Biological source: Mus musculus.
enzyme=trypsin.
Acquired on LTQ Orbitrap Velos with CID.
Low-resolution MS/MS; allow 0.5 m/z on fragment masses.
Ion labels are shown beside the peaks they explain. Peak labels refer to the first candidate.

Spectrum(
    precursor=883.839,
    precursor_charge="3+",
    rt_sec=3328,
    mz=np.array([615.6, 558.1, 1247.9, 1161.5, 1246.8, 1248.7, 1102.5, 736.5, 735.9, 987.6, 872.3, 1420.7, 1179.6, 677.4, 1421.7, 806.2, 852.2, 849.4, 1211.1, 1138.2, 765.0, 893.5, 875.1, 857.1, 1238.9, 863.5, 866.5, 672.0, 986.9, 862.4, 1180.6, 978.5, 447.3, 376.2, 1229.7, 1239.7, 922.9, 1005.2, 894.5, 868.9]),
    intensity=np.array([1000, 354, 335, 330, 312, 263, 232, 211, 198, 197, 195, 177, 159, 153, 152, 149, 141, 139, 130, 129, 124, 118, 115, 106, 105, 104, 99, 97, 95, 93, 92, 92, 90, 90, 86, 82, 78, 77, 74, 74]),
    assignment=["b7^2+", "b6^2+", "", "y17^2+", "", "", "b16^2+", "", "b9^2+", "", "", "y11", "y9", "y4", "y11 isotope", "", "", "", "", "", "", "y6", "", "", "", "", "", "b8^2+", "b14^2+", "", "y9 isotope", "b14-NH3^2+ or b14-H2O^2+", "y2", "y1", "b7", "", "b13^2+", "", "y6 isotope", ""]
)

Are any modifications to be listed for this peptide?
Yes. Modification entry: a TMT 6/10/11-plex tag on the N-terminus, a TMT 6/10/11-plex tag on K5 and a TMT 6/10/11-plex tag on K18.

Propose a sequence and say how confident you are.
[TMT6plex]-VSLLK[TMT6plex]DDLQGTQSETEAK[TMT6plex] - secure, 99%

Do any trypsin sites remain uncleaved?
1; cleavage was missed after K5.

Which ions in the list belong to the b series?
b6, b7, b8, b9, b13, b14 and b16.

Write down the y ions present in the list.
y1, y2, y4, y6, y9, y11 and y17.

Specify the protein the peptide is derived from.
Sarcolemmal membrane-associated protein (Slmap, Q3URD3), residues 496 to 513.